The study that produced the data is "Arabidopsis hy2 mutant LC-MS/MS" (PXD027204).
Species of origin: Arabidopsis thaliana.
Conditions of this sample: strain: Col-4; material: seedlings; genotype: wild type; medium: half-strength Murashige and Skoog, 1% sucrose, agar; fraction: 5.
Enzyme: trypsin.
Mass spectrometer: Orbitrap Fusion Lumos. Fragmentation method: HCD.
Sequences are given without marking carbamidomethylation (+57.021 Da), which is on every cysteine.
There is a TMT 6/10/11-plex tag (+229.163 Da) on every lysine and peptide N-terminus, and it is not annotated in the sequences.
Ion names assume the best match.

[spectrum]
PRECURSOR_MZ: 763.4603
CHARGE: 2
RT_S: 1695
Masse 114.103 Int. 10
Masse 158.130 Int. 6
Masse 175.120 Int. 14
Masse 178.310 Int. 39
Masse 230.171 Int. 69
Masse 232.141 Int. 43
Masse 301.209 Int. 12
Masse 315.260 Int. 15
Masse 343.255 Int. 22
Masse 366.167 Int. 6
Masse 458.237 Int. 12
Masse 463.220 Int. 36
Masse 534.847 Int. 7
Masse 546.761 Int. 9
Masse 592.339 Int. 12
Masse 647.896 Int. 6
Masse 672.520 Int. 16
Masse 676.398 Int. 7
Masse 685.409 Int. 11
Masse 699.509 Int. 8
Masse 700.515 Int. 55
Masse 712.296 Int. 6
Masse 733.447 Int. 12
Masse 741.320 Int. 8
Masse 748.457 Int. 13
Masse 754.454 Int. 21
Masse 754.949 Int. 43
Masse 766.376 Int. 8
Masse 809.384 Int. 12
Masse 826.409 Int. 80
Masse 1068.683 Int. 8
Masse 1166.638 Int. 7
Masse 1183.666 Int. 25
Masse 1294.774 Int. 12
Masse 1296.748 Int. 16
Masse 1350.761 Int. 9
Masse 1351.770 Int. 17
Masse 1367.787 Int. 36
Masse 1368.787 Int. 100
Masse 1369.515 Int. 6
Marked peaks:
175.120 y1
230.171 cleaved tag
232.141 y2
315.260 a1
343.255 b1
458.237 y4
534.847 b6++
592.339 y9++
647.896 b8++
672.520 a2
700.515 b2
754.454 parent-H2O++
754.949 parent-NH3++
809.384 y8-NH3
826.409 y8
1068.683 b6
1166.638 y9-NH3
1183.666 y9
1294.774 b8
Candidate: IKPPSSPEGR
Posterior probability: 0.98
Next best: nothing close
Error: +2.0 ppm; Measured neutral mass: 1524.906 Da